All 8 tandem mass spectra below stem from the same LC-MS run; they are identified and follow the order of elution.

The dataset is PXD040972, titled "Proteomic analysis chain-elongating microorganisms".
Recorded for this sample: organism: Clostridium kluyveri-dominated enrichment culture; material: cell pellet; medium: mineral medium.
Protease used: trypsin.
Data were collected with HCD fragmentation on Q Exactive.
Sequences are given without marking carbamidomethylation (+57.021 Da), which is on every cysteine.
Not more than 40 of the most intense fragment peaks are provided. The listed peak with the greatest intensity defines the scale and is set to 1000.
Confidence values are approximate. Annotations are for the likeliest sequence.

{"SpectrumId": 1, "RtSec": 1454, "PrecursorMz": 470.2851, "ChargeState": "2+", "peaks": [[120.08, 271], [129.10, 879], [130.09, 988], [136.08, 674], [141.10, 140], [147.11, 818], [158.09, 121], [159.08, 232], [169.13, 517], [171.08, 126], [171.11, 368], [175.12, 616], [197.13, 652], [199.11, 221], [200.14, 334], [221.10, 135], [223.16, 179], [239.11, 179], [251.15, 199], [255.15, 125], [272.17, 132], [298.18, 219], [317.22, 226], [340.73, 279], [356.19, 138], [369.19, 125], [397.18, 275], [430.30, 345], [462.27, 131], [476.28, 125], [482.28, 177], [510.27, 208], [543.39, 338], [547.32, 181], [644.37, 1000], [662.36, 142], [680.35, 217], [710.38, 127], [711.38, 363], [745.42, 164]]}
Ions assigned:
y1-H2O	129.10
y1-NH3	130.09
y1	147.11
b2	159.08
y3	317.22
y6^2	340.73
a4	369.19
b4	397.18
y4	430.30
b5	510.27
y5	543.39
b7-H2O	662.36
Putative peptide: TGTHILGIK - 0.99
Modified residues: none | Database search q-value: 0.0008 | Precursor neutral mass: 938.556 Da | Order taken from the database: T1-G2, G7-I8

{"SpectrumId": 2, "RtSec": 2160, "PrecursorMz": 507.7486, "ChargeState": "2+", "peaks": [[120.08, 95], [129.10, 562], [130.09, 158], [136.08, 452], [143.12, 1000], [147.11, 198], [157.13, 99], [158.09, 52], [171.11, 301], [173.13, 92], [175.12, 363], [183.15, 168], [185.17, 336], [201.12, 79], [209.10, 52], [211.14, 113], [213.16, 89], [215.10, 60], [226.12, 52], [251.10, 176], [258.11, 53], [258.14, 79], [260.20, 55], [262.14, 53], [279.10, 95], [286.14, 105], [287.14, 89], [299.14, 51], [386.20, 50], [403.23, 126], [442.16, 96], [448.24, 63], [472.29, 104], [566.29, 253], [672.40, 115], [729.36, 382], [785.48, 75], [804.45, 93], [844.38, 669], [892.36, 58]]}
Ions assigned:
imm. Y	136.08
a2	143.12
y1-NH3	158.09
b2	171.11
y1	175.12
VD internal	215.10
DY-CO internal	251.10
a3	258.14
DY internal	279.10
b3	286.14
y2-NH3	287.14
y3-NH3	386.20
y3	403.23
DYY internal	442.16
y4	566.29
y5	729.36
y6	844.38
Putative peptide: AVDYYVER - 0.99
Modified residues: none | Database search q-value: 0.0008 | Precursor neutral mass: 1013.483 Da | Order taken from the database: A1-V2, V6-E7

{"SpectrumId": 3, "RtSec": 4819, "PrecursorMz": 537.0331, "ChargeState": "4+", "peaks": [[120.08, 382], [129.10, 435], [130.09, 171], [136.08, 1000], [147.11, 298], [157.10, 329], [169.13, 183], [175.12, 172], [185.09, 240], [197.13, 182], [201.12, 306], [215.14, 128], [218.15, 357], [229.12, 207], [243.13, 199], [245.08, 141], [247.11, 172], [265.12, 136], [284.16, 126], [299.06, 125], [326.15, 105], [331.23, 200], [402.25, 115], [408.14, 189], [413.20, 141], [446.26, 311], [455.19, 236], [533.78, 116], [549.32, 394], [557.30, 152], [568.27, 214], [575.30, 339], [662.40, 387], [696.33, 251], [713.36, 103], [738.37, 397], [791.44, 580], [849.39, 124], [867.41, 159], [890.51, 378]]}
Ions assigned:
y1-H2O	129.10
y1-NH3	130.09
imm. Y	136.08
y1	147.11
y2-NH3	201.12
EI-CO internal	215.14
y2	218.15
EV internal	229.12
EI internal	243.13
ED internal	245.08
b3	326.15
y3	331.23
YED internal	408.14
y4	446.26
b4	455.19
b9^2	533.78
b5	568.27
y5	575.30
b6	696.33
y6	738.37
y7-H2O	849.39
y7	867.41
Putative peptide: TSHEIQKIEVLEYEDLAK - 0.99
Modified residues: none | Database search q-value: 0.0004 | Precursor neutral mass: 2144.103 Da | Order taken from the database: T1-H3, K7-E9, V10-L11

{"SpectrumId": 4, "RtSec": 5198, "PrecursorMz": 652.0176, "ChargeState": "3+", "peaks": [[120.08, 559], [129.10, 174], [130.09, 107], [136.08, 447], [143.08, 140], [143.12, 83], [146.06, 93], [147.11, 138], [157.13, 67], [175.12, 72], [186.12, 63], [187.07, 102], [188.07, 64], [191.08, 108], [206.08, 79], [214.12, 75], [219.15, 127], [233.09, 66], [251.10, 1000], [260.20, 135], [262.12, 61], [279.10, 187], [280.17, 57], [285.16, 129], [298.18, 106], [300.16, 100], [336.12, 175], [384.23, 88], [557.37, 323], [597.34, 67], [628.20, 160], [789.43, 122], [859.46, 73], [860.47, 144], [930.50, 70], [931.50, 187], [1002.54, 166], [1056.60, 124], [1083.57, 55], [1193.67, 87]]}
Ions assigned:
y1-H2O	129.10
y1-NH3	130.09
imm. Y	136.08
y1	147.11
NV-CO internal	186.12
NV internal	214.12
a2	251.10
y2	260.20
b2	279.10
TVP-H2O internal	280.17
GLN internal	285.16
TVP internal	298.18
b3	336.12
GLNV internal	384.23
y5	557.37
y11^2	597.34
y10	1056.60
y11	1193.67
Putative peptide: DYGLNVVHGQNTVPSIIK - 0.90
Modified residues: none | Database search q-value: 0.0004 | Precursor neutral mass: 1953.031 Da | Order taken from the database: D1-Y2, L4-V7, G9-V13, P14-I16

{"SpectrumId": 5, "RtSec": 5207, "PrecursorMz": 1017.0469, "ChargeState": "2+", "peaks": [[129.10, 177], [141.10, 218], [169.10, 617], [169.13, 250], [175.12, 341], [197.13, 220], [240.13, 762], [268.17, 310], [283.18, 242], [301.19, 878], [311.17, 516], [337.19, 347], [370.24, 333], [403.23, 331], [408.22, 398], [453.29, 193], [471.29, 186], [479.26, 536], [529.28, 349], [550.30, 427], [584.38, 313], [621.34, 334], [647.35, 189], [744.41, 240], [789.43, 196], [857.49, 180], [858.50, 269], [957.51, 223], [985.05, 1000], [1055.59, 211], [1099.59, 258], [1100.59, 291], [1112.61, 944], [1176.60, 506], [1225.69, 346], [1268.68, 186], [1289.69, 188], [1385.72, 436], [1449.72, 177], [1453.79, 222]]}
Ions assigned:
b2-NH3	169.10
y1	175.12
b4	370.24
y3	403.23
b5	471.29
b6	584.38
b7	744.41
b8	857.49
y8	858.50
precursor-CH4SO^2	985.05
y11-CH4SO	1055.59
y12-CH4SO	1112.61
y12	1176.60
y13-CH4SO	1225.69
y13	1289.69
y14-CH4SO	1385.72
y14	1449.72
b16-CH4SO	1453.79
Putative peptide: KGLATLCIGGGM[+15.9949]GTALIVER - 0.90
Modified residues: oxidation on M12 | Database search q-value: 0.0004 | Precursor neutral mass: 2032.079 Da | Order taken from the database: K1-A4, G9-M12, G13-I17, V18-E19

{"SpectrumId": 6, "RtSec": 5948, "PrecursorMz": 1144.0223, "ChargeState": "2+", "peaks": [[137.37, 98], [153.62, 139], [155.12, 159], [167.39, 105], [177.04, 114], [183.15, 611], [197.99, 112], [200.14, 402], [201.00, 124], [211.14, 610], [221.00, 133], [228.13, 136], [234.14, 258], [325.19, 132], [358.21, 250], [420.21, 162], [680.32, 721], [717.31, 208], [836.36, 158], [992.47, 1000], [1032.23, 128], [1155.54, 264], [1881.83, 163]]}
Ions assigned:
IP-CO internal	183.15
a2	200.14
IP internal	211.14
b2	228.13
y2	234.14
b3	325.19
PIF internal	358.21
y4	420.21
y6	680.32
PIFEDD internal	717.31
y9	992.47
y10	1155.54
Putative peptide: NIPIFEDDSTYPTNPYGESK - 0.90
Modified residues: none | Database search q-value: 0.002 | Precursor neutral mass: 2286.030 Da | Order taken from the database: N1-I2, I4-T10, P12-N14, P15-Y16, G17-E18, S19-K20

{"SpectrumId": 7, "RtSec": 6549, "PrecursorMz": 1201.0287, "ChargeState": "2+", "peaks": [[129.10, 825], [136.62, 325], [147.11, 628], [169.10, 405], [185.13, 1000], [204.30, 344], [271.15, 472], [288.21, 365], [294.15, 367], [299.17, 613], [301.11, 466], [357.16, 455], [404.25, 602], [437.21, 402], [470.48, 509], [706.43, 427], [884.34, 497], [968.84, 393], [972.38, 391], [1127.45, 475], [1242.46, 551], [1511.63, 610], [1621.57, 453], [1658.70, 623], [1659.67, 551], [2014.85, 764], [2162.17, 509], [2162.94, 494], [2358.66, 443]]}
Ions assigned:
b2	185.13
y6	884.34
y9	1242.46
y12	1511.63
y13	1658.70
y17	2014.85
Putative peptide: IAMAPMGAFGLVDNECCFNQR - 0.90
Modified residues: only the fixed ones | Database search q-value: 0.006 | Precursor neutral mass: 2400.043 Da | Order taken from the database: I1-A2, M3-A4, P5-A8, G10-V12, D13-E15, C16-R21

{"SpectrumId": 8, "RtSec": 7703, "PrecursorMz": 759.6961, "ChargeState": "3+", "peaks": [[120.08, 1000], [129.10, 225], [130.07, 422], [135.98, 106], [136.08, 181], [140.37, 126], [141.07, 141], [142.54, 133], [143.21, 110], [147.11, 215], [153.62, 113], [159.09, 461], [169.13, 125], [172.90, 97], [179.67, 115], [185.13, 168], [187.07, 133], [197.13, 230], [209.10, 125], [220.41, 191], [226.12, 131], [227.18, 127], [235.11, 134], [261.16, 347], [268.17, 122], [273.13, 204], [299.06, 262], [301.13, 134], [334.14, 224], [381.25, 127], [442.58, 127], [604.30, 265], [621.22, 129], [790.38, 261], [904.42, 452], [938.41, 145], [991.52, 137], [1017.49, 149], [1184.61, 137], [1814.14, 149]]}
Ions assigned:
imm. F	120.08
y1-H2O	129.10
y1	147.11
imm. W	159.09
b2	187.07
LI internal	227.18
y2	261.16
NW-CO internal	273.13
NW internal	301.13
b3	334.14
y5	604.30
y6	790.38
y7	904.42
y8	1017.49
Putative peptide: ADFVNNWWNLINWEDVNK - 0.90
Modified residues: none | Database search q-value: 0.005 | Precursor neutral mass: 2276.066 Da | Order taken from the database: A1-D2, V4-L10, E14-V16